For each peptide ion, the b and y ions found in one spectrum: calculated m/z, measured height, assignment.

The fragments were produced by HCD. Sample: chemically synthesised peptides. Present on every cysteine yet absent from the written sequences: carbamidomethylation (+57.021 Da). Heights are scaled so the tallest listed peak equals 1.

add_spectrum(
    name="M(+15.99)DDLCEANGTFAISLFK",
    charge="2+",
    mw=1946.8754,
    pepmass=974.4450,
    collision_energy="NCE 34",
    mz=[1570.793, 1457.709, 1297.679, 1168.636, 1097.599, 983.556, 926.535, 825.487, 780.254, 678.419, 651.211, 607.381, 494.297, 491.181, 407.265, 378.097, 294.181, 263.070, 147.113],
    intensity=[0.02, 0.13, 0.14, 0.20, 0.18, 0.17, 0.04, 0.12, 0.03, 0.15, 0.04, 0.17, 0.54, 0.16, 0.11, 1.00, 0.30, 0.46, 0.11],
    ion=["y14", "y13", "y12", "y11", "y10", "y9", "y8", "y7", "b6", "y6", "b5", "y5", "y4", "b4", "y3", "b3", "y2", "b2", "y1"]
)

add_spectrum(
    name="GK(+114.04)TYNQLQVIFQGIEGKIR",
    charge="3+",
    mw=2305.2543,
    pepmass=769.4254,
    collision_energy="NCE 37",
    mz=[1500.890, 1387.806, 1259.747, 1160.679, 1146.590, 1047.595, 919.463, 900.526, 806.379, 772.468, 715.446, 694.406, 678.321, 602.362, 580.843, 573.799, 564.278, 524.301, 473.319, 460.235, 416.298, 403.693, 401.214, 386.737, 339.664, 300.167, 288.203, 175.119],
    intensity=[0.06, 0.17, 0.29, 0.50, 0.09, 1.00, 0.12, 0.52, 0.15, 0.85, 0.13, 0.01, 0.06, 0.29, 0.03, 0.02, 0.06, 0.08, 0.40, 0.04, 0.03, 0.06, 0.13, 0.03, 0.02, 0.17, 0.06, 0.19],
    ion=["y13", "y12", "y11", "y10", "b9", "y9", "b7", "y8", "b6", "y7", "y6", "y12^2", "b5", "y5", "y10^2", "b9^2", "b4", "y9^2", "y4", "b7^2", "y3", "b6^2", "b3", "y7^2", "b5^2", "b2", "y2", "y1"]
)

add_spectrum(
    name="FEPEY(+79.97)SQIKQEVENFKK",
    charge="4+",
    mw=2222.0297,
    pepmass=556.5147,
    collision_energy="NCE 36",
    mz=[1149.626, 1021.531, 925.440, 893.473, 860.919, 764.430, 665.362, 649.647, 575.317, 536.319, 422.276, 277.118, 275.208, 147.113],
    intensity=[0.13, 0.35, 0.13, 0.39, 0.12, 0.30, 0.45, 0.62, 0.13, 0.44, 0.09, 0.75, 0.38, 1.00],
    ion=["y9", "y8", "y14^2", "y7", "y13^2", "y6", "y5", "y15^3", "y9^2", "y4", "y3", "b2", "y2", "y1"]
)

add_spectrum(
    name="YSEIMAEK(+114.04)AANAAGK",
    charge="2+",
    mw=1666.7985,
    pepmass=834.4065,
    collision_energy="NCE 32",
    mz=[1417.710, 1288.668, 1208.562, 1175.584, 1066.487, 1044.543, 973.506, 844.464, 752.875, 709.359, 695.307, 644.838, 624.270, 602.326, 588.296, 531.289, 522.775, 493.229, 487.257, 460.251, 380.145, 346.208, 275.171, 251.103, 204.134, 147.113],
    intensity=[0.07, 0.18, 0.03, 0.93, 0.03, 1.00, 0.49, 0.43, 0.06, 0.03, 0.04, 0.05, 0.03, 0.54, 0.12, 0.36, 0.06, 0.23, 0.02, 0.30, 0.75, 0.19, 0.24, 0.26, 0.28, 0.07],
    ion=["y13", "y12", "b10", "y11", "b8", "y10", "y9", "y8", "y14^2", "y13^2", "b6", "y12^2", "b5", "y7", "y11^2", "y6", "y10^2", "b4", "y9^2", "y5", "b3", "y4", "y3", "b2", "y2", "y1"]
)

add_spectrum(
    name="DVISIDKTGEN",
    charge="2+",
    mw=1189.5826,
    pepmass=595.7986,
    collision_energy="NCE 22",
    mz=[1058.536, 976.495, 929.494, 872.472, 863.411, 776.378, 663.294, 643.330, 548.267, 529.772, 528.303, 488.751, 432.209, 420.173, 415.219, 388.693, 328.187, 319.125, 262.103, 215.103, 133.061],
    intensity=[0.12, 0.26, 0.02, 0.03, 1.00, 0.30, 0.54, 0.03, 0.08, 0.02, 0.04, 0.86, 0.02, 0.05, 0.22, 0.02, 0.53, 0.03, 0.02, 0.79, 0.20],
    ion=["b10", "y9", "b9", "b8", "y8", "y7", "y6", "b6", "y5", "b10^2", "b5", "y9^2", "y8^2", "y4", "b4", "y7^2", "b3", "y3", "y2", "b2", "y1"]
)